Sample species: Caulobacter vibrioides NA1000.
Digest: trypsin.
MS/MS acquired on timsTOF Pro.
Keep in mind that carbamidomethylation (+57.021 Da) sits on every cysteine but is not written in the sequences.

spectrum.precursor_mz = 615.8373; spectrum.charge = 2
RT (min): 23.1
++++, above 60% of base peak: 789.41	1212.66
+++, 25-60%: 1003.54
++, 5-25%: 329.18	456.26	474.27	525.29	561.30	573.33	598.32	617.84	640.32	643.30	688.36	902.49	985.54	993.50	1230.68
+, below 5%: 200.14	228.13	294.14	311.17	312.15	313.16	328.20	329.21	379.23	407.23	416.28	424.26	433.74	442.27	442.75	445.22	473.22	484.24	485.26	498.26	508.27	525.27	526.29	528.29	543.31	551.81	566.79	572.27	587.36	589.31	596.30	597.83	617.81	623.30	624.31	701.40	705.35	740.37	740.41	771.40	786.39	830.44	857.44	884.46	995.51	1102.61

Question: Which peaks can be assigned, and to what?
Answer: 200.14 a2 | 228.13 b2 | 311.17 b3-H2O | 312.15 b3-NH3 | 328.20 y3-H2O | 329.18 b3 | 424.26 b4-H2O | 442.75 y8-H2O++ | 456.26 y4-H2O | 474.27 y4 | 526.29 b5-NH3 | 543.31 b5 | 551.81 y10++ | 573.33 y5 | 688.36 y6 | 771.40 y7-H2O | 789.41 y7 | 902.49 y8 | 995.51 b9-H2O | 1003.54 y9 | 1102.61 y10

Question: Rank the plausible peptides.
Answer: QVTLTDVQQAK
Confidence: high

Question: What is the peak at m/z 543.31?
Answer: The ion at m/z 543.31 is b5, corresponding to the first 5 residues (QVTLT), charge 1+.

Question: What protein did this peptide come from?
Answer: Type I secretion outer membrane protein RsaFa (rsaFa, A0A0H3C731), residues 183 to 193.

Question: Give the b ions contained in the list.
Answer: b2, b3 and b5.